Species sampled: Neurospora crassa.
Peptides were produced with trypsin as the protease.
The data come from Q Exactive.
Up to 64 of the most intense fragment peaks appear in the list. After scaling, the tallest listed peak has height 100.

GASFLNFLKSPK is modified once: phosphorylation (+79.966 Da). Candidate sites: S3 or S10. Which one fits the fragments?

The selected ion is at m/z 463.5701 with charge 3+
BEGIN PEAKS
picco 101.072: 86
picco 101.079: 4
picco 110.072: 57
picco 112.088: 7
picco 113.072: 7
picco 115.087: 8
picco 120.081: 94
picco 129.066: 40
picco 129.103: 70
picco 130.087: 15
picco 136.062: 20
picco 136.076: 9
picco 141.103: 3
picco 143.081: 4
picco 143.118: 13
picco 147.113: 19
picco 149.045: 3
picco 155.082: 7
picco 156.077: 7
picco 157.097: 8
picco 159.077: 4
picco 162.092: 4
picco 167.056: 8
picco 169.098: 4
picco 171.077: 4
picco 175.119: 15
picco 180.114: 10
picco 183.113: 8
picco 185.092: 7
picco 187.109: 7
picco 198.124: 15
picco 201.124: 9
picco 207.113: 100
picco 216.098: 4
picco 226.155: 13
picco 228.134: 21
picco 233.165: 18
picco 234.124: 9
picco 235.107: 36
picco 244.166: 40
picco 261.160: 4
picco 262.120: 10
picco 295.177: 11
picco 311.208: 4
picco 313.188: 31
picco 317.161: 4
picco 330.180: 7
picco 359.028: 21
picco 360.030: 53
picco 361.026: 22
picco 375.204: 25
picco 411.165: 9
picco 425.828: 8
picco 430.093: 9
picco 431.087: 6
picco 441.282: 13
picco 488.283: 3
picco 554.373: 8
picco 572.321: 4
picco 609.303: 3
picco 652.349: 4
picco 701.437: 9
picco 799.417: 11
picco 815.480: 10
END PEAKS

The signal assigned to b3 at 216.098, y3 at 411.165 and y6 at 799.417 is compatible with S10 and not with S3. Site = S10; peptide = GASFLNFLKS[Phospho]PK.

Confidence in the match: 99%
Ions assigned:
  120.081 imm F
  101.072 a2
  129.103 y1-H2O
  244.166 y2
  129.066 b2
  313.188 y3-H3PO4
  375.204 int(FLN)
  147.113 y1
  130.087 y1-NH3
  226.155 y2-H2O
  441.282 y4-H3PO4
  799.417 y6
  815.480 y7-H3PO4
  701.437 y6-H3PO4
  411.165 y3
  157.097 y3-H3PO4++
  216.098 b3
  652.349 y5